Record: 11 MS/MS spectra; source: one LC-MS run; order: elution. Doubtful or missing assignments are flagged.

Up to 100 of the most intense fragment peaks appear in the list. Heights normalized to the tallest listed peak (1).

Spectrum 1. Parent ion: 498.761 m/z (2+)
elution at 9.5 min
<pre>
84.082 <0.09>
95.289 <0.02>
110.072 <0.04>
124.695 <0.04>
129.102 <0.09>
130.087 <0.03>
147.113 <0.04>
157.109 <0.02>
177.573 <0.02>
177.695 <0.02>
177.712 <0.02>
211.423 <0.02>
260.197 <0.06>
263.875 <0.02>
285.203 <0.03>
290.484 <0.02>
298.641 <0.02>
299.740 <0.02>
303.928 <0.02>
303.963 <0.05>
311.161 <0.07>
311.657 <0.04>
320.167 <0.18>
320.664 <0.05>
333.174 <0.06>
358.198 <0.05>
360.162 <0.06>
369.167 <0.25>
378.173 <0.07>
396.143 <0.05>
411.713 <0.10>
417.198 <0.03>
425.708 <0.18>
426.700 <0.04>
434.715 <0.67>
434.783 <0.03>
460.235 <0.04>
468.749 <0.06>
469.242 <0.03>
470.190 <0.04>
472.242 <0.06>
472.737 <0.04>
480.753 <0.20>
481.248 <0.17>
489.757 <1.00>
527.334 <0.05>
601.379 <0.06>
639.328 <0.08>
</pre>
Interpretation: no peptide assigned
Precursor neutral mass: 995.507 Da

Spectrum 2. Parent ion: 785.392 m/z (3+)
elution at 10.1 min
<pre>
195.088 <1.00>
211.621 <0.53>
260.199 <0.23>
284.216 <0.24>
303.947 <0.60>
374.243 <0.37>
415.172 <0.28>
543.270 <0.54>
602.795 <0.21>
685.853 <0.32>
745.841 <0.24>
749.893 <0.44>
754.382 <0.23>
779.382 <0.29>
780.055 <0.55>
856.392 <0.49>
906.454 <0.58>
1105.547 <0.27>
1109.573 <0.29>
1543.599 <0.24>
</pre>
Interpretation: HGGYKPTDKHKTDLNHENLK plus a sodium ion in place of a proton (+21.982 Da), site not determined (40%)
Precursor neutral mass: 2353.154 Da
Ions assigned: b2 at 195.09, y2 at 260.20, y3 at 374.24, b4 at 415.17, b5 at 543.27, y11++ at 685.85, y12++ at 749.89, y6 at 754.38, prec-H2O+++ at 779.38, b8 at 856.39, y15++ at 906.45, y9 at 1105.55

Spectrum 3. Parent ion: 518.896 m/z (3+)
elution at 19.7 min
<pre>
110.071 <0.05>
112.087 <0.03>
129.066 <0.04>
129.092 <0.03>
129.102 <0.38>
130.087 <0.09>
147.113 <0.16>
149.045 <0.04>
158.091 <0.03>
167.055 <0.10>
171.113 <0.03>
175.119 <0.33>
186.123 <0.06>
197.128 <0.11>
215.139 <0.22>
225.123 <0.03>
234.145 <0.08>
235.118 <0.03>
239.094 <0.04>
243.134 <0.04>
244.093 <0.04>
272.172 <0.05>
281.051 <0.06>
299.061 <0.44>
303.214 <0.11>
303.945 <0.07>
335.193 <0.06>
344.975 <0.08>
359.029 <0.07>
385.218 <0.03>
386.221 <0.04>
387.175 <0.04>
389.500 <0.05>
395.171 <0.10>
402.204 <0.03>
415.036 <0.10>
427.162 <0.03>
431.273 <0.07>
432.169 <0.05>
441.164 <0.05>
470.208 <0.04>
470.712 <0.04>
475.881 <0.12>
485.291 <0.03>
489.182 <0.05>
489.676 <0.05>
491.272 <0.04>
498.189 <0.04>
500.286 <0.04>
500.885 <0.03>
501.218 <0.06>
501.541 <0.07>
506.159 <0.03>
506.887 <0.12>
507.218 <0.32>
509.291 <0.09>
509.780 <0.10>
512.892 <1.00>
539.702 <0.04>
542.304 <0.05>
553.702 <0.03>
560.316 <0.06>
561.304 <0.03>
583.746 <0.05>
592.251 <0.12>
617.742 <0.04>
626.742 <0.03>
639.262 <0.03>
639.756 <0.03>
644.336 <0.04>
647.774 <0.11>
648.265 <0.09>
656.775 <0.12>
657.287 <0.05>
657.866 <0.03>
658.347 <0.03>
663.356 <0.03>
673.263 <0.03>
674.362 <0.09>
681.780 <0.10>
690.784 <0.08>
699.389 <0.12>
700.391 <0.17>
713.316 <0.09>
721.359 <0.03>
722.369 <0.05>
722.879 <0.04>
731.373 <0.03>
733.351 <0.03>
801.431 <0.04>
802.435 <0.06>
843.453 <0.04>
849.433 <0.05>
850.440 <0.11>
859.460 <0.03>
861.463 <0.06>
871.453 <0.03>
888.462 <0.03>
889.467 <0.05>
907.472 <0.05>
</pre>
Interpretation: ELENEVENEQKR plus a potassium ion in place of a proton (+37.956 Da), site not determined (90%)
Precursor neutral mass: 1553.666 Da
Ions assigned: immonium R-NH3 at 112.09, y1-NH3 at 158.09, y1 at 175.12, a2 at 215.14, b2-H2O at 225.12, b2 at 243.13, y2 at 303.21, y6++ at 402.20, y3 at 431.27, y11+++ at 475.88, prec-H2O+++ at 512.89, y4-H2O at 542.30, y4 at 560.32, y9-NH3++ at 583.75, y9++ at 592.25, y10-H2O++ at 647.77, y10-NH3++ at 648.27, y10++ at 656.78, y5 at 674.36, b11-H2O++ at 681.78, b11++ at 690.78, y11++ at 713.32

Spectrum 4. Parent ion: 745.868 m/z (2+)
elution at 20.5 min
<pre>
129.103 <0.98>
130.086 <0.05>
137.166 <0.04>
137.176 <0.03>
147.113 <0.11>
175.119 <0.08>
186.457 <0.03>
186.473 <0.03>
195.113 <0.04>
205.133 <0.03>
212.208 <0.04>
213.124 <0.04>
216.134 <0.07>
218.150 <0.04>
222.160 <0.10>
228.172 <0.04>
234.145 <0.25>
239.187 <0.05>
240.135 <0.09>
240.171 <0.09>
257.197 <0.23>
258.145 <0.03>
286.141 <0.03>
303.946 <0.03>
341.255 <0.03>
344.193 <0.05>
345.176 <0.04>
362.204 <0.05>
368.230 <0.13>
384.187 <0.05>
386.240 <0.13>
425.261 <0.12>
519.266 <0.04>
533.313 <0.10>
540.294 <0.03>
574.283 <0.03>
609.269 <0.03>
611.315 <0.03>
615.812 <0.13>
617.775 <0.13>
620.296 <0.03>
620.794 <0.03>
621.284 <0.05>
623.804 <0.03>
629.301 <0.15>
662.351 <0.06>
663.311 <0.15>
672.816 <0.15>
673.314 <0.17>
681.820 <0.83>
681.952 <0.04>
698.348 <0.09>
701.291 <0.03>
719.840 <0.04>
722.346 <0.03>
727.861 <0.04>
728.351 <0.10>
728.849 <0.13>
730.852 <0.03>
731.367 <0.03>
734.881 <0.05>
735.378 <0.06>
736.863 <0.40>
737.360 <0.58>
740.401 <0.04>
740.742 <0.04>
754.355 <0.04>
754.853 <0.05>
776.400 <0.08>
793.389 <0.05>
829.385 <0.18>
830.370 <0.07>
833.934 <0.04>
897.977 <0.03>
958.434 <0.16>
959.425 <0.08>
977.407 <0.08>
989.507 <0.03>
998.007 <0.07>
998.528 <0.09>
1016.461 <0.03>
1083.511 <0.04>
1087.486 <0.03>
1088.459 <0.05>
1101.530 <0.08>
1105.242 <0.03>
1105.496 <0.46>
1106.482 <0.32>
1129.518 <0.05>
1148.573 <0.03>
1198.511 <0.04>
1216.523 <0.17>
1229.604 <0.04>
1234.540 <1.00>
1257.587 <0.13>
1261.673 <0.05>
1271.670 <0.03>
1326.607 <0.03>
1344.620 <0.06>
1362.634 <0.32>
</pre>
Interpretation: unassigned
Precursor neutral mass: 1489.721 Da

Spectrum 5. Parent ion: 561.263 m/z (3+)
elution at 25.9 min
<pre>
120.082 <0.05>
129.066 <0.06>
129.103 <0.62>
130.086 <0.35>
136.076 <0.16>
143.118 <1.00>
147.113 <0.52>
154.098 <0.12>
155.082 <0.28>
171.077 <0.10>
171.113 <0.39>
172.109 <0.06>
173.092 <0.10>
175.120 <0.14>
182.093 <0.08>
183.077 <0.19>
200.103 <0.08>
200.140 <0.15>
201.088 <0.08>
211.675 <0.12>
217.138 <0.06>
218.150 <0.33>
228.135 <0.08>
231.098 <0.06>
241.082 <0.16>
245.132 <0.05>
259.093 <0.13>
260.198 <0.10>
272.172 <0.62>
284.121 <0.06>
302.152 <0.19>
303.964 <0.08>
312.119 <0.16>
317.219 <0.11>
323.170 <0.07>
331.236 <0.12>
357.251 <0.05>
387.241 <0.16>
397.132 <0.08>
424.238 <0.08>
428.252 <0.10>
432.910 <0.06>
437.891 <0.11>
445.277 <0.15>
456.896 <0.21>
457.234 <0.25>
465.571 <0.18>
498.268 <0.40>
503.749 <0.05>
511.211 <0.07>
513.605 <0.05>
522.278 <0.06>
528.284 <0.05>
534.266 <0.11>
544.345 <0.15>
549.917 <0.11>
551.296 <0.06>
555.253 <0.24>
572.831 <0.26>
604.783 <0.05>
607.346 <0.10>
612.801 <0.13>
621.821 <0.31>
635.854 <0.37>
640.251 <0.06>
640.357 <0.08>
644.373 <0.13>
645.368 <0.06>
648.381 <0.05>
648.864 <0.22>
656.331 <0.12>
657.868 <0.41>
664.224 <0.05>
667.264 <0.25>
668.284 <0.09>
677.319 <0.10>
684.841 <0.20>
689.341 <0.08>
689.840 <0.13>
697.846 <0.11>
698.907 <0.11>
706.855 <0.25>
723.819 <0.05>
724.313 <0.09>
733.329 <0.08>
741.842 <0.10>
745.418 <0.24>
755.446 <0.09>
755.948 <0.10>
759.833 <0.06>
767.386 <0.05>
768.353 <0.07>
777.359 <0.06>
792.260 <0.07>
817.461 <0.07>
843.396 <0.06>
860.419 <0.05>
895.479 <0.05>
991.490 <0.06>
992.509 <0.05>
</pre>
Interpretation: QAEEAEEQSNVNLAK and a sodium ion in place of a proton (+21.982 Da), position not fixed by the fragments (90%)
Precursor neutral mass: 1680.767 Da
Ions assigned: y1-H2O at 129.10, y1-NH3 at 130.09, y1 at 147.11, a2 at 172.11, b2-H2O at 182.09, b2-NH3 at 183.08, b2 at 200.10, y2-H2O at 200.14, y2 at 218.15, b3-NH3 at 312.12, y3 at 331.24, y4-NH3 at 428.25, y4 at 445.28, b5-H2O at 511.21, y5 at 544.35, prec-H2O+++ at 555.25, y11++ at 612.80, y12++ at 677.32, y13-NH3++ at 733.33, y13++ at 741.84, y7 at 745.42, y14-H2O++ at 768.35, y14++ at 777.36, b7-NH3 at 792.26

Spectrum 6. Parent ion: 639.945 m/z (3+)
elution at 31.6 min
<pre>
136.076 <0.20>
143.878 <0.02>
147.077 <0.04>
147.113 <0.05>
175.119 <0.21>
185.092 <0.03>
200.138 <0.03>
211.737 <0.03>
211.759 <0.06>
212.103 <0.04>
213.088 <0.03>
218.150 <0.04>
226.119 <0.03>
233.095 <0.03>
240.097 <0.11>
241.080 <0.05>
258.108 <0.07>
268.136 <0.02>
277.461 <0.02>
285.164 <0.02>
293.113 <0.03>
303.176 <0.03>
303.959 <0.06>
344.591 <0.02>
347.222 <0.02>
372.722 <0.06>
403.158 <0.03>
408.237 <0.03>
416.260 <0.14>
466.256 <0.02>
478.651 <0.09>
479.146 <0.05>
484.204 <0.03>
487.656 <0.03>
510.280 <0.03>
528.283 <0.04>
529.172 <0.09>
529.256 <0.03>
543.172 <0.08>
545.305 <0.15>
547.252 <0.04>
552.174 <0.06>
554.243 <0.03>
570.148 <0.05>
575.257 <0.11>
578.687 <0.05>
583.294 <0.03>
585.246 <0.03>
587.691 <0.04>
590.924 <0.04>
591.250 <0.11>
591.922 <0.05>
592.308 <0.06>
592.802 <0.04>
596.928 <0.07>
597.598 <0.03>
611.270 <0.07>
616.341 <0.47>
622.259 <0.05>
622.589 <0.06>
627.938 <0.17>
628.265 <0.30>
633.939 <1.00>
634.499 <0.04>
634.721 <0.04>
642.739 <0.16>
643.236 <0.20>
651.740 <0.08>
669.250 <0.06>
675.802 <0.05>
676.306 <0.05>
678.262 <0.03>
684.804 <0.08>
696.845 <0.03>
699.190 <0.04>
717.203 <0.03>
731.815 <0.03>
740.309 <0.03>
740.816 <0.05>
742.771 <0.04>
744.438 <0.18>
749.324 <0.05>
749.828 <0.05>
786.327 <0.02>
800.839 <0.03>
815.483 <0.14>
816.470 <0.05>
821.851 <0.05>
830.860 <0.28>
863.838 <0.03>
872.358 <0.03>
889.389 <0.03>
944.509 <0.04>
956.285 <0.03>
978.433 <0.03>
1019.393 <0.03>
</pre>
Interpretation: EQYEEEQEAKAELQR with a potassium ion in place of a proton (+37.956 Da) (unlocalised) (90%)
Precursor neutral mass: 1916.813 Da
Ions assigned: immonium Y at 136.08, y1 at 175.12, internal AK at 200.14, b2-H2O at 240.10, b2-NH3 at 241.08, b2 at 258.11, y2-H2O at 285.16, internal YE at 293.11, y2 at 303.18, y6++ at 372.72, b3-H2O at 403.16, y7++ at 408.24, y3 at 416.26, y4-NH3 at 528.28, y4 at 545.31, y13+++ at 554.24, y10-H2O++ at 592.31, y10-NH3++ at 592.80, y14+++ at 596.93, y5 at 616.34, prec-H2O+++ at 633.94, b10-H2O++ at 642.74, b10-NH3++ at 643.24, b10++ at 651.74, y11-H2O++ at 675.80, y11-NH3++ at 676.31, b11-H2O++ at 678.26, y11++ at 684.80, b5-H2O at 699.19, b5 at 717.20, y12-NH3++ at 740.82, b12-H2O++ at 742.77, y6 at 744.44, y12++ at 749.32, y12++ isotope at 749.83, y7 at 815.48, y13-H2O++ at 821.85, y13++ at 830.86, b14-NH3++ at 863.84, b14++ at 872.36, y8 at 944.51, b7-H2O at 956.29

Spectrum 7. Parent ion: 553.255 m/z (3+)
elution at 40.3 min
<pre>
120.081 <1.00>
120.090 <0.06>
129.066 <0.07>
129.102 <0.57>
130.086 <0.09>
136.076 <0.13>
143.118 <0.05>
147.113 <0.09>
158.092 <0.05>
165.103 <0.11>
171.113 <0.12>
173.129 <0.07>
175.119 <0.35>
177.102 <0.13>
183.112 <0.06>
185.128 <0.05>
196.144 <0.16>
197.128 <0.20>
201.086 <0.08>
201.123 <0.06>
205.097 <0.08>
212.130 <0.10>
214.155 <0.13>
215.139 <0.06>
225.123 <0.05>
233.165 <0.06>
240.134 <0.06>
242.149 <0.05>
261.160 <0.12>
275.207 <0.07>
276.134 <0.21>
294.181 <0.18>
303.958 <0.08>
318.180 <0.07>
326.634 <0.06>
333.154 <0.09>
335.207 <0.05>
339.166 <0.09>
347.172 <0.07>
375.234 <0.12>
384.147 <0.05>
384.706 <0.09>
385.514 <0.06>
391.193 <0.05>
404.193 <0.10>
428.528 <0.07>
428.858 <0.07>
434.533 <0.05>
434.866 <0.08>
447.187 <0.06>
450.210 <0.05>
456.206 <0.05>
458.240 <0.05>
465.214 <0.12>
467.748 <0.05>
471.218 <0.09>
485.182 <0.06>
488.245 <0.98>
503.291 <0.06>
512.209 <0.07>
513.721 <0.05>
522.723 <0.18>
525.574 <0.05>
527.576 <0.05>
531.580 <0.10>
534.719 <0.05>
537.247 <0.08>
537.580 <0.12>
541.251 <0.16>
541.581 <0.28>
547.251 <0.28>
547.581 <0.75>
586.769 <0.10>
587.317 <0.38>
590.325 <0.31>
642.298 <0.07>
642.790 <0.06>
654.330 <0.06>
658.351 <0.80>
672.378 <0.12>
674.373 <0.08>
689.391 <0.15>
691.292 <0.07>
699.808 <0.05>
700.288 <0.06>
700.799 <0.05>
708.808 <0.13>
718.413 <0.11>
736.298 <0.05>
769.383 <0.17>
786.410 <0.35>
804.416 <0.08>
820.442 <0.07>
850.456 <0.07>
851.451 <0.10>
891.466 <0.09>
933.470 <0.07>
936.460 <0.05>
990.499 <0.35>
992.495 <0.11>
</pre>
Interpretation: QLDEKDAMVSQLSR with a calcium ion in place of two protons (+37.947 Da) (unlocalised) (90%)
Protein match: Myosin-4 (Myh4, Q5SX39); Precursor neutral mass: 1656.743 Da
Ions assigned: y1-NH3 at 158.09, y1 at 175.12, a2 at 214.16, b2-NH3 at 225.12, b2 at 242.15, b3-H2O at 339.17, y3 at 375.23, b6++ at 384.15, y11+++ at 434.53, b8++ at 485.18, y4 at 503.29, y9-H2O++ at 513.72, y9++ at 522.72, b9++ at 534.72, prec-H2O+++ at 547.25, prec-NH3+++ at 547.58, y10++ at 586.77, y5 at 590.33, y6 at 689.39, y12-H2O++ at 699.81, y12-NH3++ at 700.29, y12++ at 708.81, y7 at 820.44, y8 at 891.47

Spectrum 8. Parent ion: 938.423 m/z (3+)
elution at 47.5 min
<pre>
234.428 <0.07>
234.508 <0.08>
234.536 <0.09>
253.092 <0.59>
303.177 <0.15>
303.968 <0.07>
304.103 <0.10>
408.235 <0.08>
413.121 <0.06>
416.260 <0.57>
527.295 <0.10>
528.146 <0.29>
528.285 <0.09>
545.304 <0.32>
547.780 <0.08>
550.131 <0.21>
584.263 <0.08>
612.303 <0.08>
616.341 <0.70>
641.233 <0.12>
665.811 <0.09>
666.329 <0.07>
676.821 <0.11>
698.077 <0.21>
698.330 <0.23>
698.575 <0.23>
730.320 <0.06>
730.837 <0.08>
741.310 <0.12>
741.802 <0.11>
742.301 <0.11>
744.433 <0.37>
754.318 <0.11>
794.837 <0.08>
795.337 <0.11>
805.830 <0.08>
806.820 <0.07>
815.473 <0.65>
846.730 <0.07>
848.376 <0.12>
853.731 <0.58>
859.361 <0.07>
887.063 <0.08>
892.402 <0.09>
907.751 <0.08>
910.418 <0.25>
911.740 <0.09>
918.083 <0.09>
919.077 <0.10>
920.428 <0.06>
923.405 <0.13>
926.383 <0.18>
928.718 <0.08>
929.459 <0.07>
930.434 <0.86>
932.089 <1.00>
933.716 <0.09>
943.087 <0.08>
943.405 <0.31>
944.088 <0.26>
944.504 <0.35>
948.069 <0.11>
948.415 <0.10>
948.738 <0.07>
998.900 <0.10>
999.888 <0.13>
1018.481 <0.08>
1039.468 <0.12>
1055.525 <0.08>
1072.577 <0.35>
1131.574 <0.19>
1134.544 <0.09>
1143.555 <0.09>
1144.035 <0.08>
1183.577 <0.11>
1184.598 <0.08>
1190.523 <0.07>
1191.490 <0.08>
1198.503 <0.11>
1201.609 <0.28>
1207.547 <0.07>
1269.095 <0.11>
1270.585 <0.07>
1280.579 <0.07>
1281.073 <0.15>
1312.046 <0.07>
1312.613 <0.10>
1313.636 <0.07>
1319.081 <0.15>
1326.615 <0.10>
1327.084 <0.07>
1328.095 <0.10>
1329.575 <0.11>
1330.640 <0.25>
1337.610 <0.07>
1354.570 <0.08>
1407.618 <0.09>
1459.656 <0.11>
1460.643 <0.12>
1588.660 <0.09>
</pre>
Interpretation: no confident match
Precursor neutral mass: 2812.247 Da

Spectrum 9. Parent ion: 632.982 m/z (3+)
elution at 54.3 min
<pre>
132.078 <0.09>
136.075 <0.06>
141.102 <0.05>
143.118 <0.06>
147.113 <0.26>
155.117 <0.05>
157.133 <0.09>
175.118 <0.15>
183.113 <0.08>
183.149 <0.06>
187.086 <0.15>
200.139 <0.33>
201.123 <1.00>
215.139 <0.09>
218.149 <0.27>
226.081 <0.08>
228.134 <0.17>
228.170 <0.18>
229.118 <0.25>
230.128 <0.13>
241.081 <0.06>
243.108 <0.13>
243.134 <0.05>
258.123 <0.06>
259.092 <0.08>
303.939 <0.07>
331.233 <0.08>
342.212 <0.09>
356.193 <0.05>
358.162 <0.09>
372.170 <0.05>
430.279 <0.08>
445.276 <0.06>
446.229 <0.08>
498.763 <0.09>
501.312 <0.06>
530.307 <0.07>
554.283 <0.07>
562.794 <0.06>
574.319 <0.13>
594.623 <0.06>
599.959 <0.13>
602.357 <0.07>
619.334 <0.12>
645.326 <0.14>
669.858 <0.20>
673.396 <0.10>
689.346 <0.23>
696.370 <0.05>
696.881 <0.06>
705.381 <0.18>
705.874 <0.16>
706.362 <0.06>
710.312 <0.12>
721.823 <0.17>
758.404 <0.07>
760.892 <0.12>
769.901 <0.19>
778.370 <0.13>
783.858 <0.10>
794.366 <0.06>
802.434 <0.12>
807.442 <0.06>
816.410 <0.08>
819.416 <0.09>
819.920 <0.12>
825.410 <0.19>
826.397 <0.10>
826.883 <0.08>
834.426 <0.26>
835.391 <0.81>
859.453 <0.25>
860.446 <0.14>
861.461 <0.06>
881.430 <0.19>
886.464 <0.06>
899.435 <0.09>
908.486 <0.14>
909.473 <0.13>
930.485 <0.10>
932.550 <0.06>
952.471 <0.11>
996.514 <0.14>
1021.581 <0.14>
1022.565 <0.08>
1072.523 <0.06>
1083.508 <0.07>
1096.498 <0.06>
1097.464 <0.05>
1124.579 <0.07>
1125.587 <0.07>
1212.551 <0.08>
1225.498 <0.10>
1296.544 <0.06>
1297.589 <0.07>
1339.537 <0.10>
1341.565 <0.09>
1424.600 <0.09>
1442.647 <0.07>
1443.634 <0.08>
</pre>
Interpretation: no confident match
Precursor neutral mass: 1895.924 Da

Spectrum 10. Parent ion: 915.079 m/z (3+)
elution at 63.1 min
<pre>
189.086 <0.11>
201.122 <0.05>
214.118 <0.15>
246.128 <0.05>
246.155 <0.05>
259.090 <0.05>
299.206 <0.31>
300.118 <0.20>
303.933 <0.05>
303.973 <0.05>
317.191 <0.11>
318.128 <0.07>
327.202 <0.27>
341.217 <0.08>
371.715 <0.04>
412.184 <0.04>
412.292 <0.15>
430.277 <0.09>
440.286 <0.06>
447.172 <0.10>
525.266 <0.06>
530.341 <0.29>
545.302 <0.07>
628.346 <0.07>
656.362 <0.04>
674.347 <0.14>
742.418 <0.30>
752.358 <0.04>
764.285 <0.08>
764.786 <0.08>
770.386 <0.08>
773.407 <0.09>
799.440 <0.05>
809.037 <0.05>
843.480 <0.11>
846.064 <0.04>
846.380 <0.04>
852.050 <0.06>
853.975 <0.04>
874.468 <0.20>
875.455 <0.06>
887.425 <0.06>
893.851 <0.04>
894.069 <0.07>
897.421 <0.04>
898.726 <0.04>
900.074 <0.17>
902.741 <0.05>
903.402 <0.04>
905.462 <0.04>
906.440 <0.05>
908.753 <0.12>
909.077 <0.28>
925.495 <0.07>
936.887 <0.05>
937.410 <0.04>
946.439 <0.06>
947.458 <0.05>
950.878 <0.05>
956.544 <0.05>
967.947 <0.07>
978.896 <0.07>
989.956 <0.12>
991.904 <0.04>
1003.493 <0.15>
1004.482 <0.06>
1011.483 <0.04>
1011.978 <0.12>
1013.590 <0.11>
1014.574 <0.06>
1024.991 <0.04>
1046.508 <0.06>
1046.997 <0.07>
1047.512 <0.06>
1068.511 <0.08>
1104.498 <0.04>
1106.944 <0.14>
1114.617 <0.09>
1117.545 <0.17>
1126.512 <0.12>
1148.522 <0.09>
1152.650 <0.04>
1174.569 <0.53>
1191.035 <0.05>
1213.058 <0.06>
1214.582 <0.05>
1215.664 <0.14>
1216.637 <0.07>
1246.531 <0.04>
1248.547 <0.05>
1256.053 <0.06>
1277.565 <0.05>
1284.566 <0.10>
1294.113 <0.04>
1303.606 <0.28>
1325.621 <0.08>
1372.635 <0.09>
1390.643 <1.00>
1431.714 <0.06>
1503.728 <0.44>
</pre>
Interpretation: SSSTESFGLFSC[+57.0215]VVNGEEREQTHR (30%) / WMC[+57.0215]ELIQGQKQGFQEDAEM[+15.9949]NKR with an M+1 precursor (5%)
Precursor neutral mass: 2742.215 Da
Ions assigned, assuming the first: prec-H2O+++ at 909.08, y19-H2O++ at 1117.55, y19++ at 1126.51, y20++ at 1191.04

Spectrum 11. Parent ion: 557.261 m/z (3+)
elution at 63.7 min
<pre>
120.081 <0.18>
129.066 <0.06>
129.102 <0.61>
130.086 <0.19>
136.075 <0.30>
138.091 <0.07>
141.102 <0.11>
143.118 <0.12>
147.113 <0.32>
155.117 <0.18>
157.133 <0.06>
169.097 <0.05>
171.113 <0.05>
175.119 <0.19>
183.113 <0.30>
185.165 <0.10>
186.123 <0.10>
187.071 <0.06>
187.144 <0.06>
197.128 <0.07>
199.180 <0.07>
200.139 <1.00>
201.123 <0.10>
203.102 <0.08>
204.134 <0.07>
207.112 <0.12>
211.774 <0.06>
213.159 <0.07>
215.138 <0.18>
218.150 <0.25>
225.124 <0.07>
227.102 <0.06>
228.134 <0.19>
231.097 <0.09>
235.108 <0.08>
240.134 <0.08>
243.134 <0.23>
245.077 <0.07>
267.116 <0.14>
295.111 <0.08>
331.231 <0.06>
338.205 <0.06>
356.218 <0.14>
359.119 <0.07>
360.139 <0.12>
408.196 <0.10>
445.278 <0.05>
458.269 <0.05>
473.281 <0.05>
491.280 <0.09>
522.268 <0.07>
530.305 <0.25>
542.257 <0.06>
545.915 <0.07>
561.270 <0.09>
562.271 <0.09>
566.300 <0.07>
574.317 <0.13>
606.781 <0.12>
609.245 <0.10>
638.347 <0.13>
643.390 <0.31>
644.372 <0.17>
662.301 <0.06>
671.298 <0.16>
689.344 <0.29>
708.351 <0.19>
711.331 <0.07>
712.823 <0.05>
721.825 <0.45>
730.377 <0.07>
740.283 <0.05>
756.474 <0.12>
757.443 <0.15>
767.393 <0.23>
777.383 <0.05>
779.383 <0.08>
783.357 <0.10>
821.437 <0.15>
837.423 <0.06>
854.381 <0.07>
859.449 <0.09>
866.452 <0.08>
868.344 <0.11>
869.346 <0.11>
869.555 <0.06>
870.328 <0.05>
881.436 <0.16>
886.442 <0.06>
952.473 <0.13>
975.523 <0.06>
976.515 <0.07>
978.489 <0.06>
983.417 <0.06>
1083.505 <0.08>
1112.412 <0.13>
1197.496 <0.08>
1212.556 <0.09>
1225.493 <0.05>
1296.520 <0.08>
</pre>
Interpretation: NLTEEMAGLDENIAK, carrying a sodium ion in place of a proton (+21.982 Da) at an undetermined site (90%)
Precursor neutral mass: 1668.761 Da
Ions assigned: y1-H2O at 129.10, y1-NH3 at 130.09, y1 at 147.11, a2 at 200.14, y2-NH3 at 201.12, y2 at 218.15, b2 at 228.13, y3 at 331.23, internal TEE at 360.14, y4 at 445.28, y10++ at 542.26, y5 at 574.32, y11++ at 606.78, y12-H2O++ at 662.30, y12++ at 671.30, y6 at 711.33, y13-H2O++ at 712.82, y13++ at 721.83, y8 at 881.44, y9 at 952.47, y10 at 1083.51, y11 at 1212.56, b11 at 1225.49

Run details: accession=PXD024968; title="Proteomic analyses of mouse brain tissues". Material from Mus musculus was analysed. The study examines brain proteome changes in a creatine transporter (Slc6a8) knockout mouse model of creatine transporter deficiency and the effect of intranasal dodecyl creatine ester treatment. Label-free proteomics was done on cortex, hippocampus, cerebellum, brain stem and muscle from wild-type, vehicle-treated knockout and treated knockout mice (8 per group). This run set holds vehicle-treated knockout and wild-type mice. The sample was digested using trypsin. Mass spectrometer: Q Exactive HF. Fragmentation method: HCD.